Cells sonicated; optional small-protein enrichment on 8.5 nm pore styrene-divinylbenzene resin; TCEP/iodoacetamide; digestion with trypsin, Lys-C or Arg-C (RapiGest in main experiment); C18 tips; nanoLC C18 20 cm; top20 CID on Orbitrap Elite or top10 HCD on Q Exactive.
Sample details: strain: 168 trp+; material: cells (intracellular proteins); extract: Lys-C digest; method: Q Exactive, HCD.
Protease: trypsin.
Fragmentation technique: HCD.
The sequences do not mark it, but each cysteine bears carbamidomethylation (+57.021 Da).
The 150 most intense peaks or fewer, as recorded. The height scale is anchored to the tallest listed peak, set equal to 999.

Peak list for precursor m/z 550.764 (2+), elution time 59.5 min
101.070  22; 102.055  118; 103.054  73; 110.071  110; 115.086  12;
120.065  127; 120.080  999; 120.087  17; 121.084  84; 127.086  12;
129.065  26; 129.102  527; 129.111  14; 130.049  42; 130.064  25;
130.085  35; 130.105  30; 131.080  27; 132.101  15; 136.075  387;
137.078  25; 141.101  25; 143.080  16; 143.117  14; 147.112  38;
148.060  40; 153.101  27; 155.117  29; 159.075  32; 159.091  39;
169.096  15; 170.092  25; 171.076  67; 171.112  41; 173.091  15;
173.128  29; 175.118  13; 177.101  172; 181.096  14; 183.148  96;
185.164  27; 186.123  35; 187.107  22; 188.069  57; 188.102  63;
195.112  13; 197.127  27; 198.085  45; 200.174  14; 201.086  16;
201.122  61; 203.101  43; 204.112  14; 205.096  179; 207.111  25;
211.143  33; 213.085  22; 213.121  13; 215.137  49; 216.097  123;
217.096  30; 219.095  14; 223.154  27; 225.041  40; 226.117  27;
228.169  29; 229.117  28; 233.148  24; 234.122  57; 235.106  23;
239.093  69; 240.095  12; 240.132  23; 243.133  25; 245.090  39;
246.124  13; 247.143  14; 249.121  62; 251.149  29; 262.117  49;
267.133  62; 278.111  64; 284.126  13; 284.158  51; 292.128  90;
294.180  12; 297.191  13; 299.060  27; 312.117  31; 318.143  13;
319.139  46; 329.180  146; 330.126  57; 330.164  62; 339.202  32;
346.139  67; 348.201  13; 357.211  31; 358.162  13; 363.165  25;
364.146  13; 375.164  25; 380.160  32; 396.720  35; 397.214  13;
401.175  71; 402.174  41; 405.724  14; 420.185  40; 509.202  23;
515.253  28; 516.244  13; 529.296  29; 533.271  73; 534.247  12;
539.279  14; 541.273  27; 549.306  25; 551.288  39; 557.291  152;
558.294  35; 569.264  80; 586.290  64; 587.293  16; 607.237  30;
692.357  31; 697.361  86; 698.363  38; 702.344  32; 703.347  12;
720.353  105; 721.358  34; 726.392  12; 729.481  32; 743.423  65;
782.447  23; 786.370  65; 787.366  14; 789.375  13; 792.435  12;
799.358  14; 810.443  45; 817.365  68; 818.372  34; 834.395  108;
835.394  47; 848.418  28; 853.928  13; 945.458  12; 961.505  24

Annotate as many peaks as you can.
y1 +T at 120.065; y2 +F at 267.133; b2 +KV at 228.169; b3 +E at 357.211; b5 +EA at 557.291; b6 +Y at 720.353; b7 +N at 834.395; y1-H2O at 102.055; y2-H2O at 249.121; y3-H2O at 363.165; y3-NH3 at 364.146; b2-NH3 at 211.143; b3-H2O at 339.202; b5-H2O at 539.279; b6-H2O at 702.344; b7-NH3 at 817.365; a2 at 200.174; a5 at 529.296; a6 at 692.357; int EEA-H2O at 312.117; int EEA at 330.126; int VEE at 358.162; immonium F at 120.080; immonium Y at 136.075; immonium F isotope at 121.084; immonium Y isotope at 137.078; b5 isotope at 558.294; b6-H2O isotope at 703.347; b6 isotope at 721.358; b7-NH3 isotope at 818.372; b7 isotope at 835.394

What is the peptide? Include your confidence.
KVEEAYNFT
Est. probability: 99%

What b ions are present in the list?
b2, b3, b5, b6 and b7.

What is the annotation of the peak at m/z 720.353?
m/z 720.353: b6, the first 6 residues (KVEEAY), charge 1+.

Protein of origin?
Small ribosomal subunit protein uS2 (rpsB, P21464), residues 49 to 57.